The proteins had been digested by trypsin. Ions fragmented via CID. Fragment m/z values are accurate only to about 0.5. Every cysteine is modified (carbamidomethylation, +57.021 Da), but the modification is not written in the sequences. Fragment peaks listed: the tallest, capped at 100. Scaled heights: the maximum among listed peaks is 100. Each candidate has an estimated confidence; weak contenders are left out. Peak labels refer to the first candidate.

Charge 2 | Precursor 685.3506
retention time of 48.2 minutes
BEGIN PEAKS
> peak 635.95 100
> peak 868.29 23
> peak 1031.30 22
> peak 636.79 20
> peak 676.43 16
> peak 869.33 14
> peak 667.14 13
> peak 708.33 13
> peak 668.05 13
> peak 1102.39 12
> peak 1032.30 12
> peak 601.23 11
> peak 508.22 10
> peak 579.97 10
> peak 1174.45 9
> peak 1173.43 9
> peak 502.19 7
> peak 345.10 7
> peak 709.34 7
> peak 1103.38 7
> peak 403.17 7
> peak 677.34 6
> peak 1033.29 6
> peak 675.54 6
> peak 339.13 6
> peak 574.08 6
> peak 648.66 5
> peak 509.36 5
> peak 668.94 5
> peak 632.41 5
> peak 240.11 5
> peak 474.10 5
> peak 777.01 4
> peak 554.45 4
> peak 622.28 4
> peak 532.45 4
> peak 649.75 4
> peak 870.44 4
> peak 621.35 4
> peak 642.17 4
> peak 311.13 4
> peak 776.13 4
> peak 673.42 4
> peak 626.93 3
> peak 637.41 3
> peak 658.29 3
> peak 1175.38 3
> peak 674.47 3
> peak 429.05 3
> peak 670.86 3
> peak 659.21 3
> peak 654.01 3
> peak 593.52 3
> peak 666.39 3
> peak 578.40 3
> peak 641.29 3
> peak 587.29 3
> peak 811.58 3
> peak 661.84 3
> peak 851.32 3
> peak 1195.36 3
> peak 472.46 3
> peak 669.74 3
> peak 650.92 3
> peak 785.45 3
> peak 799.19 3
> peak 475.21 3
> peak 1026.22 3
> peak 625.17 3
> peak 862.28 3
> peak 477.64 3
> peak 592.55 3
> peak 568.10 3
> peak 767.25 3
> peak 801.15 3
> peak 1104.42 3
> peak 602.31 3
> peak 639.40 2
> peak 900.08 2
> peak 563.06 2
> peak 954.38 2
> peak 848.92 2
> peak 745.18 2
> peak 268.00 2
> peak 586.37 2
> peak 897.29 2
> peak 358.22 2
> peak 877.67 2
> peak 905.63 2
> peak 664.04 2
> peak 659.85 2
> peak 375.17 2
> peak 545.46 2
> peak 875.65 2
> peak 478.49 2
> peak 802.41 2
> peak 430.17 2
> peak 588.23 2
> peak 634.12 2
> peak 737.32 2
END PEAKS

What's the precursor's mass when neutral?
Mass (neutral) 1368.687 Da, computed as (m/z − 1.00728) × 2.

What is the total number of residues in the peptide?
12 residues in total.

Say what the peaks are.
345.10,y3
508.22,y4
621.35,y5
708.33,y6
868.29,y7
1031.30,y8
1102.39,y9
1173.43,y10
635.95,y11(2+)
268.00,b3
339.13,b4
502.19,b5
862.28,b8
851.32,y7-17
240.11,a3
311.13,a4
676.43,precursor-18(2+)
709.34,y6 isotope
869.33,y7 isotope
1032.30,y8 isotope
1103.38,y9 isotope

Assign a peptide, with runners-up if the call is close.
VPAAYCSIYGIR
Confidence: very high, 99%

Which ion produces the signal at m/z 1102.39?
Assignment for m/z 1102.39: y9, i.e. the last 9 residues (AYCSIYGIR), charge 1+.

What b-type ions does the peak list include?
b3, b4, b5 and b8.

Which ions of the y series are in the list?
y3, y4, y5, y6, y7, y8, y9, y10 and y11.

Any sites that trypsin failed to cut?
It has none.